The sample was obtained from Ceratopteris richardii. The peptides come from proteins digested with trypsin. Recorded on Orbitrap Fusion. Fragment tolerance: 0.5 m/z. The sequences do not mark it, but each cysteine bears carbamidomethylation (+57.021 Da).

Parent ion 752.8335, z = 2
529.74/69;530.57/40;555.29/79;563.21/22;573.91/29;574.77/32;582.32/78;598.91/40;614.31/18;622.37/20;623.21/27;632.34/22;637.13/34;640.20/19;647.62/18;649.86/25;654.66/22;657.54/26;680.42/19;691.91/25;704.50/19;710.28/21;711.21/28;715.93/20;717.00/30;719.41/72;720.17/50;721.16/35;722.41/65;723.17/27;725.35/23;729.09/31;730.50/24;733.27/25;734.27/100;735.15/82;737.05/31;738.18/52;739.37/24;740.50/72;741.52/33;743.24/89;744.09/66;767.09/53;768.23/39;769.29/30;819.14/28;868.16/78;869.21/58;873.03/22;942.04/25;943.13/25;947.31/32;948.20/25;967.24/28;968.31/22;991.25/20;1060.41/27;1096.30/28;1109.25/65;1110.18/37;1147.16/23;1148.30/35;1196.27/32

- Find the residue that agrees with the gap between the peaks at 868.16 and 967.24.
  Subtraction gives 99.08, which matches the residue mass of valine (V) (99.07).

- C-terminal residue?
  K, that is, lysine.

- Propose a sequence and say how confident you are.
  * GGYMEVTGFDSDVK, 99%

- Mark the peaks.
  563.21 is y5 | 710.28 is y6 +F | 767.09 is y7 +G | 868.16 is y8 +T | 967.24 is y9 +V | 1096.30 is y10 +E | 614.31 is y11++ +M | 637.13 is b6 | 738.18 is b7 +T | 739.37 is b7 iso1 | 968.31 is y9 iso1

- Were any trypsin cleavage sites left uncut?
  No, none.

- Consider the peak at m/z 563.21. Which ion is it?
  You are looking at y5 at m/z 563.21, which corresponds to the last 5 residues (DSDVK), charge 1+.

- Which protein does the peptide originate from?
  alanine transaminase (KP509_06G011200, A0A8T2ULT8), residues 375 to 388 (not unique: other genes encoding it, 1).